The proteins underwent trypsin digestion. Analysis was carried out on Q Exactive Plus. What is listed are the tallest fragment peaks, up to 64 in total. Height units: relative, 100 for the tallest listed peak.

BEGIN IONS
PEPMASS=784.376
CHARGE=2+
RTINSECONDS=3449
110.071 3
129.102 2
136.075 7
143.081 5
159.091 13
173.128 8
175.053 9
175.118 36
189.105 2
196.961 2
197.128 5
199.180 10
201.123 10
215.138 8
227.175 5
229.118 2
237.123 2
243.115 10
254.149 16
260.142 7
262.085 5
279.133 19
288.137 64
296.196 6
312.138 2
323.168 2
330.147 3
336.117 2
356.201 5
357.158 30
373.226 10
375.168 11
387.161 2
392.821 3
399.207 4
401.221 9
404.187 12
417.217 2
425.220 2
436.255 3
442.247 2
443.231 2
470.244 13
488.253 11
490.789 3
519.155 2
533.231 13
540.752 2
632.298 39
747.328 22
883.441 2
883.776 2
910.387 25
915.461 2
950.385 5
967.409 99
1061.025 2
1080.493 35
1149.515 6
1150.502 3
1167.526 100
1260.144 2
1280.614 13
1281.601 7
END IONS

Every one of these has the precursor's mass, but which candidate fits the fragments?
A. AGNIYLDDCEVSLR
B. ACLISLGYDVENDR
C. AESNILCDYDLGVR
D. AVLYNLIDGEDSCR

Final answer: B, ACLISLGYDVENDR. Matches among the b and y ions: 1 for A, 15 for B, 2 for C and 1 for D.

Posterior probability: 99%
What each peak is: 175.118 (y1); 404.187 (y3); 533.231 (y4); 632.298 (y5); 747.328 (y6); 910.387 (y7); 967.409 (y8); 1080.493 (y9); 540.752 (y9^2); 1167.526 (y10); 1280.614 (y11); 175.053 (b2); 288.137 (b3); 401.221 (b4); 488.253 (b5); 387.161 (y3-17); 950.385 (y8-17); 1149.515 (y10-18); 1150.502 (y10-17); 470.244 (b5-18); 260.142 (a3); 373.226 (a4); 173.128 (int(IS-28)); 199.180 (int(LI-28)); 201.123 (int(IS)); 227.175 (int(LI)); 229.118 (int(VE)); 336.117 (int(GYD)); 417.217 (int(CLIS)); 136.075 (imm. Y)